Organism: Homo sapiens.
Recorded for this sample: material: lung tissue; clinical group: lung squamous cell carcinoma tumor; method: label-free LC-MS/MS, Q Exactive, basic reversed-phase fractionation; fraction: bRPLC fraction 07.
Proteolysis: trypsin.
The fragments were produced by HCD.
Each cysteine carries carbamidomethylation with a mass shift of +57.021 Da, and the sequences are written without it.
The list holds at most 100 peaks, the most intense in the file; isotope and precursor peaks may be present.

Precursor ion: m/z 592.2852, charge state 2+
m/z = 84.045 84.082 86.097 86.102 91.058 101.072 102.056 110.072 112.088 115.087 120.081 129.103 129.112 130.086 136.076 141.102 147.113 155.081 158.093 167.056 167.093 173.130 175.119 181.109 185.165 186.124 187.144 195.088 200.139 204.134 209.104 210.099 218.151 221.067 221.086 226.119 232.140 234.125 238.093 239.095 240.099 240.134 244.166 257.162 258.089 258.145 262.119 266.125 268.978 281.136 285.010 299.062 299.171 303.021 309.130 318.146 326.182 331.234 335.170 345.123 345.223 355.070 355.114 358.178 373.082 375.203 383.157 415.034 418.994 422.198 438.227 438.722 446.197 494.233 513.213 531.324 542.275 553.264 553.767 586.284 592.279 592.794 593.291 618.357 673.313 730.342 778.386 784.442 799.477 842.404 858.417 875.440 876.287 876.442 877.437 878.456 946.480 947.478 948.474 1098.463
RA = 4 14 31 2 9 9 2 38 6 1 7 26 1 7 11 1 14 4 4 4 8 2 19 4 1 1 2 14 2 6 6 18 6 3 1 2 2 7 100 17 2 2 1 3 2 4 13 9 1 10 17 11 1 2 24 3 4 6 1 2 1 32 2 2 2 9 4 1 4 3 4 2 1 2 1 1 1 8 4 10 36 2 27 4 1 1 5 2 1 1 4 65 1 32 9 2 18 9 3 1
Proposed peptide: [Carbamyl]-GHAPCSSVLGR - near certain, 99%
Theoretical neutral mass: 1182.5564 Da
Precursor error: -0.5 ppm
Explained intensity: 51%
Species: Homo sapiens
Precursor neutral mass: 1182.556 Da
Fragment annotation: 86.097 = immonium L/I, 110.072 = immonium H, 112.088 = immonium R-NH3, 129.112 = immonium R, 158.093 = y1-NH3, 175.119 = y1, 181.109 = int(HA-CO), 209.104 = int(HA), 210.099 = a2, 232.140 = y2, 238.093 = b2, 239.095 = b2 isotope, 240.099 = b2 2nd isotope, 257.162 = y5-H2O++, 258.089 = int(PC), 281.136 = a3, 309.130 = b3, 345.123 = int(PCS), 345.223 = y3, 438.227 = y8++, 531.324 = y5, 542.275 = y10++, 618.357 = y6, 778.386 = y7, 858.417 = y8-NH3, 875.440 = y8, 876.442 = y8 isotope, 946.480 = y9, 947.478 = y9 isotope, 948.474 = y9 2nd isotope